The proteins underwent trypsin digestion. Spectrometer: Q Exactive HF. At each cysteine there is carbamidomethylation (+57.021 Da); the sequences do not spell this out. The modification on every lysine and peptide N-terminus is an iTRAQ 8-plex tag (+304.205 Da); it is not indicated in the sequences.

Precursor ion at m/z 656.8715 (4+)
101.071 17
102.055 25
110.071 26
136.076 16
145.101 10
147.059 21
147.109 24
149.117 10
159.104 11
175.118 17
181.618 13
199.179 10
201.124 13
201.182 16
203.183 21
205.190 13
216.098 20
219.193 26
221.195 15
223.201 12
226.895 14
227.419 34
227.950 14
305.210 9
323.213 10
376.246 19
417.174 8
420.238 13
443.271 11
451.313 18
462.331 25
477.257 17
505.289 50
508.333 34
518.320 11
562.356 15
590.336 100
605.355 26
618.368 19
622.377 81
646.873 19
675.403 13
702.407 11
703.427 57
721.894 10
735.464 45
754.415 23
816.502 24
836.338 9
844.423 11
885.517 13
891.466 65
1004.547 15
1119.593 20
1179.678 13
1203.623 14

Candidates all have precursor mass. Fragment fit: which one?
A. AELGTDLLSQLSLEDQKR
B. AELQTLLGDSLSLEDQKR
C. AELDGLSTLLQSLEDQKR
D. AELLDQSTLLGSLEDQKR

Option A. Count of matched b and y ions: 12 for A, 8 for B, 7 for C and 7 for D.

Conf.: 99%
Matched peaks: imm Q 101.071, imm E 102.055, y1+ 175.118, tag ion 305.210, b1+ 376.246, b2+ 505.289, y7++ 590.336, b3+ 618.368, y8++ 646.873, b4+ 675.403, y3+ 735.464, y10++ 754.415, b6+ 891.466, b7+ 1004.547, y7+ 1179.678